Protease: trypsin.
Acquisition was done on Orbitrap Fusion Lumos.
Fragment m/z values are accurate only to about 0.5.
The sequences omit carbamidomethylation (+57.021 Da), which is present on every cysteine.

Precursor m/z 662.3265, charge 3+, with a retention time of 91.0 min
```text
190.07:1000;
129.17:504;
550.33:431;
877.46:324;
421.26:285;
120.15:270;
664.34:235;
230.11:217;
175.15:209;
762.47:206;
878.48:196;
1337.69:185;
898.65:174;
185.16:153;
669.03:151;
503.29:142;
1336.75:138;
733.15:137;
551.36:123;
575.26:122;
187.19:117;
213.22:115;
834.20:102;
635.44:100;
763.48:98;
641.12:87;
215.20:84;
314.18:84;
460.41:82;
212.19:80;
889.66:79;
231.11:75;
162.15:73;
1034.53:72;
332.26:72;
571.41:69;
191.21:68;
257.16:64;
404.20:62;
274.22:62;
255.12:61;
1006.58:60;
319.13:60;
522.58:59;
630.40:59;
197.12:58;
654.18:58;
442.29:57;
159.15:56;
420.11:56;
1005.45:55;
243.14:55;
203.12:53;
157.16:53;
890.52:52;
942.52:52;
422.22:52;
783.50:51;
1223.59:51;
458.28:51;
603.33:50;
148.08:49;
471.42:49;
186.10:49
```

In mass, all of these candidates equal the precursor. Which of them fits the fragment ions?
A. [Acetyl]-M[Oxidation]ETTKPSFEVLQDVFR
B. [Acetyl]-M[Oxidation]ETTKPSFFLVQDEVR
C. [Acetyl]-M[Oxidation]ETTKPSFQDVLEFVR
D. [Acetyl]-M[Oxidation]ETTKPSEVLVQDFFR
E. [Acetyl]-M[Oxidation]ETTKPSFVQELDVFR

It is C, [Acetyl]-M[Oxidation]ETTKPSFQDVLEFVR.

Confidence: firm, 99%
Peak labels:
120.15 imm. F
157.16 y1-H2O
162.15 a1
175.15 y1
190.07 b1
257.16 y2-NH3
274.22 y2
319.13 b2
332.26 y5²⁺
404.20 y3-NH3
420.11 b3
421.26 y3
422.22 y3 isotope
503.29 y8²⁺ or b4-H2O
550.33 y4
551.36 y4 isotope
603.33 b10-H2O²⁺
669.03 y11²⁺
733.15 y12²⁺
762.47 y6
763.48 y6 isotope
834.20 y14²⁺
877.46 y7
878.48 y7 isotope
889.66 y15-H2O²⁺
898.65 y15²⁺
1005.45 y8
1223.59 b10
1336.75 y11